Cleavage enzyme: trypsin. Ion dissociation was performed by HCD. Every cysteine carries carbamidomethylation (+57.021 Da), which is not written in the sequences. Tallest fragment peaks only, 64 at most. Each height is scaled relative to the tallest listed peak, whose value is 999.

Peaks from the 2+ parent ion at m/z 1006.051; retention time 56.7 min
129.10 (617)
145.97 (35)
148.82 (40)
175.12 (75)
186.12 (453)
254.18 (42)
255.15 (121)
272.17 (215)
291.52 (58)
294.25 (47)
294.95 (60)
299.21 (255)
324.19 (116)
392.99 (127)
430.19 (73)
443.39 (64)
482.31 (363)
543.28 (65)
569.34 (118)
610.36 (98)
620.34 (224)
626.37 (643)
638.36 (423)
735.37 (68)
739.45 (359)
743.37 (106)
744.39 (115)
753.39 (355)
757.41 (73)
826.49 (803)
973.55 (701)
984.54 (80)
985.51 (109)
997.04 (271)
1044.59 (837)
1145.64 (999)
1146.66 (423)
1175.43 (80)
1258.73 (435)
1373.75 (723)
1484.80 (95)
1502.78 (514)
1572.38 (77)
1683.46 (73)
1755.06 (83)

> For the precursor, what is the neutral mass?
That works out to 2010.087 Da: (m/z − 1.00728) × 2.

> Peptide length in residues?
A total of 19 residues.

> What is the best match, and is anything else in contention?
- (pyro)-QVLGKEDLTAFSLGSPLPR | very high

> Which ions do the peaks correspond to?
[(1145.64, "y11+"), (1044.59, "y10+"), (826.49, "y8+"), (1373.75, "y13+"), (973.55, "y9+"), (626.37, "y6+"), (1502.78, "y14+"), (186.12, "internal-GK"), (1258.73, "y12+"), (638.36, "b6+"), (482.31, "y4+"), (739.45, "y7+"), (753.39, "b7+"), (997.04, "parent-H2O++"), (299.21, "internal-LGK"), (620.34, "b6-H2O+"), (272.17, "y2+"), (255.15, "y2-NH3+"), (569.34, "y5+"), (324.19, "b3+"), (743.37, "y14-NH3++"), (610.36, "a6+"), (1484.80, "y14-H2O+"), (175.12, "y1+"), (735.37, "b7-H2O+")]

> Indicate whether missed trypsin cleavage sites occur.
1 in total, after K5.